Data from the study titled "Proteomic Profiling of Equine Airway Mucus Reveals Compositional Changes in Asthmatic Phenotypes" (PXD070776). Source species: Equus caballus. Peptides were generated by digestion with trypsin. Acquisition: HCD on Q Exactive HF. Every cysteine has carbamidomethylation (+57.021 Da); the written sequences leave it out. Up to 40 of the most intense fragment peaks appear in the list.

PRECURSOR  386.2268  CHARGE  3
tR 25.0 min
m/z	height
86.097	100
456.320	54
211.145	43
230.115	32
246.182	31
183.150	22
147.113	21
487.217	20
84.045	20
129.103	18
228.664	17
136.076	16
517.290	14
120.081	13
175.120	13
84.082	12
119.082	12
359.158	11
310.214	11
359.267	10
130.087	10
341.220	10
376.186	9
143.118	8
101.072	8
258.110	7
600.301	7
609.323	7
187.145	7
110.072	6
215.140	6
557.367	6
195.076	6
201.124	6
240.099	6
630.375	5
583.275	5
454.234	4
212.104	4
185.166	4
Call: TQEQLTPLVK
P(correct): 0.99
Mods: none; Elemental formula: C51H89N13O17; Calculated monoisotopic mass: 1155.6499 Da; Precursor error: +7.4 ppm; Explained intensity: 79%; Order not shown by the fragments: T1-Q2
Interpreted peaks: 84.045 immonium E-H2O | 84.082 immonium K-NH3 | 86.097 immonium L/I | 101.072 immonium Q | 129.103 y_1-H2O | 130.087 y_1-NH3 | 147.113 y_1 | 183.150 internal PL-CO | 187.145 internal LT-CO | 211.145 internal PL | 212.104 b_2-H2O | 215.140 internal LT | 228.664 y_4²⁺ | 230.115 b_2 | 240.099 internal QE-H2O | 246.182 y_2 | 258.110 internal QE | 310.214 internal PLV | 359.158 b_3 | 359.267 y_3 | 456.320 y_4 | 487.217 b_4 | 557.367 y_5 | 583.275 b_5-NH3 | 600.301 b_5